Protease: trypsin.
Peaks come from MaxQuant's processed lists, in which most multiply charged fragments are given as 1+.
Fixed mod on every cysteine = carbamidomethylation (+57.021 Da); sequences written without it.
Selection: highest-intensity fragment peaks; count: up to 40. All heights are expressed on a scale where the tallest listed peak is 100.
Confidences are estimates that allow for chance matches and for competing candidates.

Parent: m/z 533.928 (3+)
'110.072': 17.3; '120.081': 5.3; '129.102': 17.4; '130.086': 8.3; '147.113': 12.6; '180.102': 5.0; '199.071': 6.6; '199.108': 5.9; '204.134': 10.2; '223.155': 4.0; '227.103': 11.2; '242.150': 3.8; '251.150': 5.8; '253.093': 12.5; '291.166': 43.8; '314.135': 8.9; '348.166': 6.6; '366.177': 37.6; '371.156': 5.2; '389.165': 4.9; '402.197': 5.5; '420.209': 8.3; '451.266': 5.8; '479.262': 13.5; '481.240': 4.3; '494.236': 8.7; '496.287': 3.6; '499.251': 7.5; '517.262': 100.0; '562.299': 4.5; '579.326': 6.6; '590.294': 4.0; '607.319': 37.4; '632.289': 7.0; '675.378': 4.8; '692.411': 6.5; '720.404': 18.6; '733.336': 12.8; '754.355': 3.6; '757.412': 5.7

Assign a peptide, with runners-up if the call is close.
IDHIQLM[+15.9949]TDPESGK [99%]

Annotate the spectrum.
{"110.072": "imm(H)", "129.102": "y(1)-H2O", "130.086": "y(1)-NH3", "147.113": "y(1)", "199.108": "int PE-CO", "204.134": "y(2)", "223.155": "int HI-CO", "227.103": "int PE", "242.150": "int IQ", "251.150": "int HI", "253.093": "int DH", "291.166": "y(3)", "314.135": "int TDP", "348.166": "b(3)-H2O", "366.177": "b(3)", "371.156": "int PESG", "402.197": "y(4)-H2O", "420.209": "y(4)", "451.266": "a(4)", "479.262": "b(4)", "494.236": "int DHIQ", "499.251": "y(5)-H2O", "517.262": "y(5)", "579.326": "a(5)", "590.294": "b(5)-NH3", "607.319": "b(5)", "632.289": "y(6)", "692.411": "a(6)", "720.404": "b(6)", "733.336": "y(7)"}

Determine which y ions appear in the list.
y1, y2, y3, y4, y5, y6 and y7.